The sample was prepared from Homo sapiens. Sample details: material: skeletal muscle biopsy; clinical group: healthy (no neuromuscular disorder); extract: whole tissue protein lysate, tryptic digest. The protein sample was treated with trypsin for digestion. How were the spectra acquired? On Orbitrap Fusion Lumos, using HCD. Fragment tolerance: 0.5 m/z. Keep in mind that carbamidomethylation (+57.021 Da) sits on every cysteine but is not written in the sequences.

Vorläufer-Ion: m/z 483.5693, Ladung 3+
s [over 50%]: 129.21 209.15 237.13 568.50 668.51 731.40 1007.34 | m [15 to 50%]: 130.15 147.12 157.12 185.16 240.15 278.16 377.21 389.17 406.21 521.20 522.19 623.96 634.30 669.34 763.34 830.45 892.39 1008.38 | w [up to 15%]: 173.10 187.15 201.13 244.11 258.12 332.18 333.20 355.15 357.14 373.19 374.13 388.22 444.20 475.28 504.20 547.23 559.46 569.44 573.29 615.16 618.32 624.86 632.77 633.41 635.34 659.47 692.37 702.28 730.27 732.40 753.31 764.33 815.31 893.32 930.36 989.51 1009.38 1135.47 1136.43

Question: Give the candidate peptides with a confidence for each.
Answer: IAEKDEEIDQMK
Conf.: firm, 99%

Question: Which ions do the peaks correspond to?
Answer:
y1 147.12
a2 157.12
b2 185.16
y2 278.16
y3-H2O 388.22
y3-NH3 389.17
y3 406.21
y8^2 or y4-NH3 504.20
y4 521.20
y9^2 568.50
y10-H2O^2 623.96
y10^2 632.77
y5 634.30
y11-H2O^2 659.47
y11^2 668.51
y6 763.34
y6 iso1 764.33
b7 815.31
y7 892.39
y7 iso1 893.32
y8-H2O 989.51
y8 1007.34
y8 iso1 1008.38
y9 1135.47
y9 iso1 1136.43

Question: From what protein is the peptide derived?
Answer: Myosin-1 (MYH1, P12882), residues 1580 to 1591.